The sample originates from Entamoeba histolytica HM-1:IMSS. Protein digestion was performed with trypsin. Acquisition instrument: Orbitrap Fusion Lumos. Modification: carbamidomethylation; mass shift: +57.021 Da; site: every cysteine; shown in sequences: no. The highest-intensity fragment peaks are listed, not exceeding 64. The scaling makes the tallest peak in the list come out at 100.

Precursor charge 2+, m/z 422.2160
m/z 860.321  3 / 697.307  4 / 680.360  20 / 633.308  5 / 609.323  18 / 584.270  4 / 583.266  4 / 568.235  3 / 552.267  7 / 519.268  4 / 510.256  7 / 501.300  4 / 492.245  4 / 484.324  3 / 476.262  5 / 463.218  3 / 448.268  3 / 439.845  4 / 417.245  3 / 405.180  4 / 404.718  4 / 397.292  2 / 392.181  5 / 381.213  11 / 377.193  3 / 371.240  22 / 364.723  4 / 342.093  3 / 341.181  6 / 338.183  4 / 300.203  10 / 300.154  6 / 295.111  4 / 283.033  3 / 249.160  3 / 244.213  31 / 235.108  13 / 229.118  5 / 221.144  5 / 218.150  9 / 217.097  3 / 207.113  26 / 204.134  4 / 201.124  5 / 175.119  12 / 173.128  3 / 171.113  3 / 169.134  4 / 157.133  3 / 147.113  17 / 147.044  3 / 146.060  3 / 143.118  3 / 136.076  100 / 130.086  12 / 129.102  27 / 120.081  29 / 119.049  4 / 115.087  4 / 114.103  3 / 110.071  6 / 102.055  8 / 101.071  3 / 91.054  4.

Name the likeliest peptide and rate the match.
YAVEYAK
Probability: 99%

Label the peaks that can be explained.
immonium Y = 136.08 | y1-H2O = 129.10 | a2 = 207.11 | y6 = 680.36 | y5 = 609.32 | y1 = 147.11 | b2 = 235.11 | y1-NH3 = 130.09 | y3 = 381.21 | y2 = 218.15 | immonium E = 102.06 | y4 = 510.26 | internal-AVE = 300.15 | internal-VEY = 392.18 | internal-VE = 229.12 | y2-NH3 = 201.12 | y4-H2O = 492.25 | b4 = 463.22 | internal-AV-CO = 143.12 | internal-AV = 171.11 | b2-H2O = 217.10